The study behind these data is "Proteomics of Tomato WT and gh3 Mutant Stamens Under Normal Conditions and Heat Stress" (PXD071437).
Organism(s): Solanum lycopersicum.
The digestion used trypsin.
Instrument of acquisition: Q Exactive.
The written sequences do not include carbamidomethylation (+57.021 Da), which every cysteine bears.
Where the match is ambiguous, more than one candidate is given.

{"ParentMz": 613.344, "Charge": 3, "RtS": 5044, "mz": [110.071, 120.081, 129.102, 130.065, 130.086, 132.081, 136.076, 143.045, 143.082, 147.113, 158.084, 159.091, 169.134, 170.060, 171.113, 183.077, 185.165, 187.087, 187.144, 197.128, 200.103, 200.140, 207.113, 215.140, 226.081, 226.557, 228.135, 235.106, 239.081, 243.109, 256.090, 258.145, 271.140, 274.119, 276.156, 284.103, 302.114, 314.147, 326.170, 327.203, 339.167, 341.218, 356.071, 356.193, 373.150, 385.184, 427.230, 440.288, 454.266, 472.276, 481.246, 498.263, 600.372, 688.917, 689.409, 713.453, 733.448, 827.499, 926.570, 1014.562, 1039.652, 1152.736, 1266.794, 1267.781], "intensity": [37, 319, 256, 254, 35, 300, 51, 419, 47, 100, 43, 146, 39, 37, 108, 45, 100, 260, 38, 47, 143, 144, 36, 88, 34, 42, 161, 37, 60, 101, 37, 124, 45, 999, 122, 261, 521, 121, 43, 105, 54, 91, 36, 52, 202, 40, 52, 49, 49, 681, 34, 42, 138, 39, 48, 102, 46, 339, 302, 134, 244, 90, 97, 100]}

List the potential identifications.
DWAAQNLLVNLKPVEK [confident]

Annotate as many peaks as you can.
y1: 147.113
y2: 276.156
y4: 472.276
y5: 600.372
y6: 713.453
y7: 827.499
y8: 926.570
y9: 1039.652
y10: 1152.736
y13(2+): 733.448
b2: 302.114
b3: 373.150
y1-H2O: 129.102
y1-NH3: 130.086
y2-H2O: 258.145
y4-H2O: 454.266
y12-H2O(2+): 688.917
y12-NH3(2+): 689.409
b2-H2O: 284.103
a2: 274.119
internal-AA: 143.082
internal-PV-CO: 169.134
internal-PV: 197.128
internal-AQ: 200.103
internal-NL-CO: 200.140
internal-NL: 228.135
internal-QN: 243.109
internal-AAQ: 271.140
internal-AQN: 314.147
internal-PVE: 326.170
internal-LVN: 327.203
internal-NLL: 341.218
internal-QNL: 356.193
internal-AAQN: 385.184
internal-AQNL: 427.230
internal-NLLV: 440.288
imm. W: 159.091

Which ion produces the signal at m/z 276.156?
The peak at m/z 276.156 is assigned to y2, which represents the last 2 residues (EK), charge 1+.